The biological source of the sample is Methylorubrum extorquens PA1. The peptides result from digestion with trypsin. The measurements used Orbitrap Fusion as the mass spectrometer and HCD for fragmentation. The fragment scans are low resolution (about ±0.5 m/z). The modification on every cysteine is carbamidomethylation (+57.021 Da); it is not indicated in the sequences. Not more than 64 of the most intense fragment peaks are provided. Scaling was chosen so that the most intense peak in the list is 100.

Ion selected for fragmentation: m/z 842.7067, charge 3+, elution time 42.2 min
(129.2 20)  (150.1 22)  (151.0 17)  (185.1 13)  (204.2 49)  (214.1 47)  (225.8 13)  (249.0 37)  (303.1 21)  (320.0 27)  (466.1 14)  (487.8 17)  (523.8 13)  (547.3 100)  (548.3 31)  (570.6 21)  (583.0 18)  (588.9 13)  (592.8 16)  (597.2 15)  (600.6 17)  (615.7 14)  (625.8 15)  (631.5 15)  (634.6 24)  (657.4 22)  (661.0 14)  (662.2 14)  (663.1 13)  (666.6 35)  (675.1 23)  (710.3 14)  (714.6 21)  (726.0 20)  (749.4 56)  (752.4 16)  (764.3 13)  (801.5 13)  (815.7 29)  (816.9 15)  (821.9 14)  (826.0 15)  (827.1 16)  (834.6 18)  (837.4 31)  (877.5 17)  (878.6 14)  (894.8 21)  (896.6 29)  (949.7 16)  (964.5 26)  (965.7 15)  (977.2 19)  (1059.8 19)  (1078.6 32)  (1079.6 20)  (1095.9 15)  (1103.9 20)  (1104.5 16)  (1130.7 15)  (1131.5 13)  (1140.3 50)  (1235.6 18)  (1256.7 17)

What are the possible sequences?
TM[+15.9949]AAGEHPYGCTGVNSQSDPFVGK (99%)

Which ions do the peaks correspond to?
547.3 -> y5 | 749.4 -> y7 | 204.2 -> y2 | 249.0 -> b2 | 666.6 -> b13-18(2+) | 1078.6 -> y10 | 548.3 -> y5+i | 320.0 -> b3 | 964.5 -> y9 | 303.1 -> y3 | 1079.6 -> y10+i | 487.8 -> b9(2+) | 877.5 -> y8 | 662.2 -> y6 | 225.8 -> y4(2+)

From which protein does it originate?
EfeO-type cupredoxin-like domain-containing protein (KEC54_20250, A0AAX3WDJ4), residues 120 to 143; the same sequence is also encoded elsewhere (other genes: 2).

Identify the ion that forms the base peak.
The ion y5 accounts for m/z 547.3: the last 5 residues (PFVGK), charge 1+.